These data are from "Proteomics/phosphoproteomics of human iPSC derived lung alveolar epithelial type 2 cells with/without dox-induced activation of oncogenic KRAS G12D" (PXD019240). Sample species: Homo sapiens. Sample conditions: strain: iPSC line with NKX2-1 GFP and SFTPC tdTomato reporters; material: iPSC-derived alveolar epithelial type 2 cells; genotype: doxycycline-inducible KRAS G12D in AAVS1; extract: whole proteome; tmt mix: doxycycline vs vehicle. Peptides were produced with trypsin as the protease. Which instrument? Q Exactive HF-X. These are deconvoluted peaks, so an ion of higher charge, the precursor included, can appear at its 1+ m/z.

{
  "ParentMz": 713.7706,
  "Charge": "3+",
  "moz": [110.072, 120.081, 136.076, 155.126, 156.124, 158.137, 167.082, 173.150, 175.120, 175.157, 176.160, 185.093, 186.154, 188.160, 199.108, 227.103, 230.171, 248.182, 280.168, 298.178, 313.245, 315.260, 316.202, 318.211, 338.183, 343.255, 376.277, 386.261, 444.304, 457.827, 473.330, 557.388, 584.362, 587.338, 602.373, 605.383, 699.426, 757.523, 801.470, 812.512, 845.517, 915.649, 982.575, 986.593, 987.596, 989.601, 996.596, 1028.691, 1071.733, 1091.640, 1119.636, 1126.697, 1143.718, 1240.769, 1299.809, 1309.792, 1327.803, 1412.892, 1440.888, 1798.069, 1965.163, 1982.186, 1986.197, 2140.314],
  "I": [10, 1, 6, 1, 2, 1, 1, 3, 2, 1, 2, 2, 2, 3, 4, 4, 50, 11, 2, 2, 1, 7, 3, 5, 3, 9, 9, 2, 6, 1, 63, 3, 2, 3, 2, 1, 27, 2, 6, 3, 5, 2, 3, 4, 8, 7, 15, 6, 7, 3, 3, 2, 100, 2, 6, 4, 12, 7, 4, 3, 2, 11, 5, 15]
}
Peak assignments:
m/z 376.277: y1 +K[TMT6plex]
m/z 473.330: y2 +P
m/z 602.373: y3 +E
m/z 699.426: y4 +P
m/z 812.512: y5 +L
m/z 996.596: y7 +PS
m/z 343.255: b1 +[TMT6plex]-I
m/z 444.304: b2 +T
m/z 557.388: b3 +I
m/z 457.827: b4++ +K[TMT6plex]
m/z 1028.691: b5 +N
m/z 1143.718: b6 +D
m/z 1240.769: b7 +P
m/z 1327.803: b8 +S
m/z 1440.888: b9 +L
m/z 584.362: y3-H2O
m/z 1126.697: b6-NH3
m/z 1309.792: b8-H2O
m/z 315.260: a1
m/z 1299.809: a8
m/z 1412.892: a9
m/z 167.082: internal PS-H2O
m/z 185.093: internal PS
m/z 199.108: internal PE-CO
m/z 227.103: internal PE
m/z 280.168: internal PSL-H2O
m/z 298.178: internal PSL
m/z 587.338: internal K[TMT6plex]ND
m/z 230.171: cleaved tag
Assignment: [TMT6plex]-ITIK[TMT6plex]NDPSLPEPK[TMT6plex], probability 0.99
Calculated monoisotopic mass: 2138.2919 Da | Mass error: -0.9 ppm | Bonds covered: 12 of 12 | From protein: Asparagine--tRNA ligase, cytoplasmic (NARS1, O43776) | Position in protein: 101-113 | Species: Homo sapiens | Precursor neutral mass: 2138.290 Da